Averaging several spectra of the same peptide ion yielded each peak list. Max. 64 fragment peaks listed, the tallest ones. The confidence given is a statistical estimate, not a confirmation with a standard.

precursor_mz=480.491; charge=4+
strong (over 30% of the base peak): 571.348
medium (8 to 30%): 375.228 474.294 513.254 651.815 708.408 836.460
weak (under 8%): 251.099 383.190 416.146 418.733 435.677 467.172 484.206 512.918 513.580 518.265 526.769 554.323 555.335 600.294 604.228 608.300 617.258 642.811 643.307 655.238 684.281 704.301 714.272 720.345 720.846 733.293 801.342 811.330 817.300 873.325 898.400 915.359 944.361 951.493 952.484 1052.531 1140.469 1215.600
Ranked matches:
- APVDPHSYTDGAHPVISR - near certain, 99%
Theoretical neutral mass: 1917.9333 Da
Intensity explained: 78%
Labelled peaks: internal SY = 251.099; y3 = 375.228; b4 = 383.190; y8^2 = 418.733; internal SYTD = 467.172; y4 = 474.294; y14^3 = 512.918; y10-NH3^2 = 518.265; y10^2 = 526.769; y5-NH3 = 554.323; y5-NH3 M+1 = 555.335; y5 = 571.348; y11^2 = 608.300; y12-H2O^2 = 642.811; y12-NH3^2 = 643.307; y12^2 = 651.815; y6 = 708.408; y13^2 = 720.345; y13^2 M+1 = 720.846; y8 = 836.460; y9 = 951.493; y9 M+1 = 952.484; y10 = 1052.531; b11 = 1140.469; y11 = 1215.600

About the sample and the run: Derived from Zea mays. Fragmentation type: CID.